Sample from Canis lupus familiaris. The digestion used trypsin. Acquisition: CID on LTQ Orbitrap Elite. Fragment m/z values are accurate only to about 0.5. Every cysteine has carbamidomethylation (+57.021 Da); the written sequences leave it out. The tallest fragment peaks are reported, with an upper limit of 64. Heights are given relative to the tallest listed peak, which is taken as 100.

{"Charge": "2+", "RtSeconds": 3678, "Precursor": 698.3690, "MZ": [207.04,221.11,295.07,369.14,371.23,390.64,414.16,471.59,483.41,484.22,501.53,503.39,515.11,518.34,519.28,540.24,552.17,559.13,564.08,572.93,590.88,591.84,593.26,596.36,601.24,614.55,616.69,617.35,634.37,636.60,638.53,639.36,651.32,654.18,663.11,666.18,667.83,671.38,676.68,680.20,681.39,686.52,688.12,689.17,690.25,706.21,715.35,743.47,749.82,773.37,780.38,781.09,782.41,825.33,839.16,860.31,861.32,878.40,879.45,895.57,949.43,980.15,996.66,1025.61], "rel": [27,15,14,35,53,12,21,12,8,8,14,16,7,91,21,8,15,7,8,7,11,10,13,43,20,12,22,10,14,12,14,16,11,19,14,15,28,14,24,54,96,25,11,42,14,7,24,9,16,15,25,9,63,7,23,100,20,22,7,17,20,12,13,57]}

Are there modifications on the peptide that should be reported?
Yes, report acetylation on the N-terminus.

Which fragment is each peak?
y3 +PVR: 371.23
y4 +F: 518.34
y5 +Y: 681.39
y6 +T: 782.41
y7 +I: 895.57
y8 +T: 996.66
b6: 715.35
b7 +Y: 878.40
b8 +F: 1025.61
b4-H2O: 483.41
b5-H2O: 596.36
precursor-H2O²⁺: 689.17
y4 M+1: 519.28
b7 M+1: 879.45

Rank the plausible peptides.
(ac)-PPYTITYFPVR (confidence 99%)